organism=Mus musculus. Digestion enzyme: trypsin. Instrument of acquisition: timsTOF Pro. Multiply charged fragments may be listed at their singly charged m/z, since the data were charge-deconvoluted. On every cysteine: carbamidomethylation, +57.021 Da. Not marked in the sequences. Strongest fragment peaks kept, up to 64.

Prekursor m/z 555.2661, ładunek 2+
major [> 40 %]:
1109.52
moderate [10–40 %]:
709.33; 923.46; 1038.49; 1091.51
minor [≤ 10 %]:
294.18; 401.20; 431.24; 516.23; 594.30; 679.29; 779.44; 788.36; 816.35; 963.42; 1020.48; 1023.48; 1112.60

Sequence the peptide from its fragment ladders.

At charge 2+, a precursor m/z of 555.2661 gives a neutral mass of 1108.518 Da.

y ladder from the C-terminus, baseline water + proton = 19.018:
y2 294.18: +275.16 = perhaps F + K (order unknown)
y3 431.24: +137.06 = H
y4 594.30: +163.06 = Y
y5 709.33: +115.03 = D
y ion 923.46: +214.13 = perhaps L/I + T (order unknown)
y ion 1038.49: +115.03 = D
From the last y ion to the whole peptide (MH+): 71.03 = A

The b ladder begins at 1.007 (a proton) and is read from the N-terminus:
b ion 401.20: +400.19 = a gap (residues unknown)
b ion 516.23: +115.03 = D
b ion 679.29: +163.06 = Y
b ion 816.35: +137.06 = H
b ion 963.42: +147.07 = F
Last b -> MH+ - H2O (whole peptide): 128.09 = K

So far the sequence reads AD<214.13>DYHFK, with masses in place of the unread parts.

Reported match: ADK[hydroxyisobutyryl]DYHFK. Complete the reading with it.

The gap of 214.13 is K[hydroxyisobutyryl], calculated 214.132.
The peptide's calculated mass is 1108.519 Da.

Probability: 90%
Labelled peaks:
ion	m/z
y2+ +FK	294.18
y3+ +H	431.24
y4+ +Y	594.30
y5+ +D	709.33
y6+ +K[hydroxyisobutyryl]	923.46
y7+ +D	1038.49
b3+ +ADK[hydroxyisobutyryl]	401.20
b4+ +D	516.23
b5+ +Y	679.29
b6+ +H	816.35
b7+ +F	963.42
y7-H2O+	1020.48
a6+	788.36
precursor+	1109.52